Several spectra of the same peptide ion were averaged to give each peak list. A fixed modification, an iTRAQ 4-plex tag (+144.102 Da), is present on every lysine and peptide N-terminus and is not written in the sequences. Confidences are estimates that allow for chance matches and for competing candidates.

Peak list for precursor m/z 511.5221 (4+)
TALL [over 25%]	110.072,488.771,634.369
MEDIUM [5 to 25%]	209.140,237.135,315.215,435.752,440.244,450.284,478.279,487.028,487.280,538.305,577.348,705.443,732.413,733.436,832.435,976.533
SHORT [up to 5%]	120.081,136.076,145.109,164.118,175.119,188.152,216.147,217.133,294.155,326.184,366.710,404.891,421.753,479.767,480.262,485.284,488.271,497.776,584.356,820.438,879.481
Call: AVYVGVHVPFS(ph)KESR
Conf.: 0.60
Not ruled out: AVYVGVHVPFSKES(ph)R (confidence 0.40)
Protein match: Sodium bicarbonate cotransporter 3 (Slc4a7, Q8BTY2)
Position in protein: 47-61
Taxon: Mus musculus
Explained peaks (first sequence):
mz,ion
110.072,H immonium
120.081,F immonium
136.076,Y immonium
145.109,cleaved tag
175.119,y1
188.152,a1
209.140,internal-VH-CO
216.147,b1
237.135,internal-VH
294.155,internal-GVH
315.215,b2
366.710,y5-H3PO4++
435.752,b7++
440.244,y6-H3PO4++
450.284,a3
478.279,b3
485.284,b8++
487.028,parent-H3PO4++++
487.280,parent-H3PO4++++ isotope
488.771,y7-H3PO4++
538.305,y8-H3PO4++
577.348,b4
634.369,b5
705.443,a6
732.413,y5-H3PO4
733.436,b6
879.481,y6-H3PO4
976.533,y7-H3PO4

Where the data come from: Taxon: Mus musculus. MS/MS fragmentation: HCD.